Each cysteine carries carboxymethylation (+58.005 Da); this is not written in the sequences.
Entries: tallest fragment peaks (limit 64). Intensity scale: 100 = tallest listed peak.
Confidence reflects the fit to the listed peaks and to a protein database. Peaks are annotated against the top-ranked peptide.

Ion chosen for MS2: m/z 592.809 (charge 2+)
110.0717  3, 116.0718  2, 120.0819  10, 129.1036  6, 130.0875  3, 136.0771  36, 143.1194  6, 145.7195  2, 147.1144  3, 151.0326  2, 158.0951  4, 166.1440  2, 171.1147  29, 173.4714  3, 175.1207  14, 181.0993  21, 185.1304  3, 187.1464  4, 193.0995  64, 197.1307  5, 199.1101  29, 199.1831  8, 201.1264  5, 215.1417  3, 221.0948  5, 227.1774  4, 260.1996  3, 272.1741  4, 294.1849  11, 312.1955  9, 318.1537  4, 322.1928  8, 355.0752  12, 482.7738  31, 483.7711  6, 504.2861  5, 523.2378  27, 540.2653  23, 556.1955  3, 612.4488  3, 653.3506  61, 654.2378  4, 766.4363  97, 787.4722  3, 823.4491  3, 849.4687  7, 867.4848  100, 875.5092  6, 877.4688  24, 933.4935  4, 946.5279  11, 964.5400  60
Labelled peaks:
867.4848: y6
766.4363: y5
193.0995: a2
653.3506: y4
964.5400: y7
136.0771: imm. Y
482.7738: y7++
199.1101: int PT
171.1147: int PT-CO
523.2378: y3-NH3
540.2653: y3
181.0993: int PT-H2O
175.1207: y1
946.5279: y7-H2O
294.1849: int PTL-H2O
120.0819: imm. F
312.1955: int PTL
199.1831: int LL-CO
322.1928: y2
849.4687: y6-H2O
197.1307: int TL-H2O
221.0948: b2
227.1774: int LL
158.0951: y1-NH3
318.1537: b3
187.1464: int TL-CO
215.1417: int TL
ID: GYPTLLW(diox)FR
ID confidence: fairly confident
Modified residues: dioxidation on W7; Elemental formula: C58H81N13O14; Calculated mass: 1183.6026 Da; Intensity explained: 85%; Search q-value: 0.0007; Measured neutral mass: 1183.603 Da; Order not shown by the fragments: G1-Y2

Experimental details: The sample comes from Sus scrofa. Sample details: material: small intestinal submucosa; treatment: decellularized (commercial). Digestion enzyme: trypsin. Which instrument? Orbitrap Fusion.